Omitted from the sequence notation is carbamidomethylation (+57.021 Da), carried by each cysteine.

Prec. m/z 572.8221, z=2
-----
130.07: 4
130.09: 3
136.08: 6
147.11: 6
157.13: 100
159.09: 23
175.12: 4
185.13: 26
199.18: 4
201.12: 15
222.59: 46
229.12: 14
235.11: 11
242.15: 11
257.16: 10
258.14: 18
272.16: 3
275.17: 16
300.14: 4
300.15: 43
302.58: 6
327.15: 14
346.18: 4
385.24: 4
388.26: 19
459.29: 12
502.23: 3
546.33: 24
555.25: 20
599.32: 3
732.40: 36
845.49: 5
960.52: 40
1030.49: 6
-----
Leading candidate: AIDLWSALQK, 0.95; else AIDLWSAIQK, 0.05
Mass alone cannot separate the I and L versions.
Molecular formula: C53H85N13O15; Intensity explained: 76%; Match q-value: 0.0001; Observed mass: 1143.630 Da; Order not fixed by the main ion series: A1-I2
Fragment matches, assuming the first: 147.11: y(1) | 275.17: y(2) | 388.26: y(3) | 459.29: y(4) | 546.33: y(5) | 732.40: y(6) | 845.49: y(7) | 960.52: y(8) | 185.13: b(2) | 300.15: b(3) | 599.32: b(5) | 130.09: y(1)-NH3 | 257.16: y(2)-H2O | 258.14: y(2)-NH3 | 157.13: a(2) | 272.16: a(3) | 201.12: int(ID-CO) | 229.12: int(ID) | 242.15: int(LQ) | 502.23: int(DLWS) | 159.09: imm(W)

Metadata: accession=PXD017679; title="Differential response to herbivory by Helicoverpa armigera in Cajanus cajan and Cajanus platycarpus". Sample species: Cajanus cajan. Enzyme used for proteolysis: trypsin. The peptides were measured on Q Exactive HF.